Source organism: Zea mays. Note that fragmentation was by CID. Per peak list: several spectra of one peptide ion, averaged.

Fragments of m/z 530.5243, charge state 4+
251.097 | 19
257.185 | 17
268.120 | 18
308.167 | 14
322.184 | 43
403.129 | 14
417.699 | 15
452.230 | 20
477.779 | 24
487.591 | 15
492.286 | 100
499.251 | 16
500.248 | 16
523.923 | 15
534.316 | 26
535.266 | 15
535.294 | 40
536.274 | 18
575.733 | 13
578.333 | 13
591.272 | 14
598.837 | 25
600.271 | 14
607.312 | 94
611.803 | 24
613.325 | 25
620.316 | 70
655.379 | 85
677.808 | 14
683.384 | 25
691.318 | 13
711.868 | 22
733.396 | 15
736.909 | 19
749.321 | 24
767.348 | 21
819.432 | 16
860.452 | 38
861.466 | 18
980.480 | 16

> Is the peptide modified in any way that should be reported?
Yes, record carbamidomethylation on C13.

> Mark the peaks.
492.286 [y4], 607.312 [y5], 620.316 [b11++], 322.184 [y2], 535.294 [b5], 860.452 [b8], 611.803 [b11-NH3++], 749.321 [y6-H2O], 767.348 [y6], 861.466 [b8 M+1], 980.480 [b9-NH3], 499.251 [b9++], 308.167 [b3]

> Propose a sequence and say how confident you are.
* LGHLNPVEHIEIC(cam)DGLFR | 99%

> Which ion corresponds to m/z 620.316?
mz=620.316; ion=b11++; description=the first 11 residues (LGHLNPVEHIE), charge 2+

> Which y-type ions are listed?
y2, y4, y5 and y6.

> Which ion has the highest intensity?
The peak at m/z 492.286 is the ion y4, which here means the last 4 residues (GLFR), charge 1+.